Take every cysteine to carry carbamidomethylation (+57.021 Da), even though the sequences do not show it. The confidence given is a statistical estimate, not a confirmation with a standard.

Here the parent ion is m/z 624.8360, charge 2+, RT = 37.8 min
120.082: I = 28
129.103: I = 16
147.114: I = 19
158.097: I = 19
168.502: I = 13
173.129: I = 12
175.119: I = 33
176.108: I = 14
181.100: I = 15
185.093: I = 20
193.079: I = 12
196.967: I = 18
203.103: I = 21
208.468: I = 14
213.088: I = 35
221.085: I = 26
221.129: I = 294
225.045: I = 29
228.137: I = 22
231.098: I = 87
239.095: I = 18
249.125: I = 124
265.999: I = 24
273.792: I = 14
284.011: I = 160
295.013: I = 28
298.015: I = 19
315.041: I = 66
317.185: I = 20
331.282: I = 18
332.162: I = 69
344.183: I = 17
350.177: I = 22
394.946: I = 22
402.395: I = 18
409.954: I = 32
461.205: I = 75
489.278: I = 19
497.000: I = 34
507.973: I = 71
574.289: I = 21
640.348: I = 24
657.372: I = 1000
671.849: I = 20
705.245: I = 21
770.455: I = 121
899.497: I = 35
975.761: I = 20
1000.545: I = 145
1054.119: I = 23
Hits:
1. TFTEIPASNIR (99%)
Modified residues: none | Monoisotopic mass: 1247.6510 Da | Mass error: +5.2 ppm | Share of listed intensity explained: 72% | From protein: Pyruvate dehydrogenase protein X component, mitochondrial (PDHX, O00330) | Taxon: Homo sapiens
Explained peaks:
120.082 imm. F
175.119 y1
203.103 internal-TE-CO
213.088 internal-TE-H2O
221.129 a2
228.137 internal-NI
231.098 internal-TE
249.125 b2
332.162 b3-H2O
344.183 internal-TEI
350.177 b3
461.205 b4-H2O
489.278 y4
574.289 b5-H2O
640.348 y6-NH3
657.372 y6
770.455 y7
899.497 y8
1000.545 y9

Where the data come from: Source species: Homo sapiens. The fragmentation method was HCD.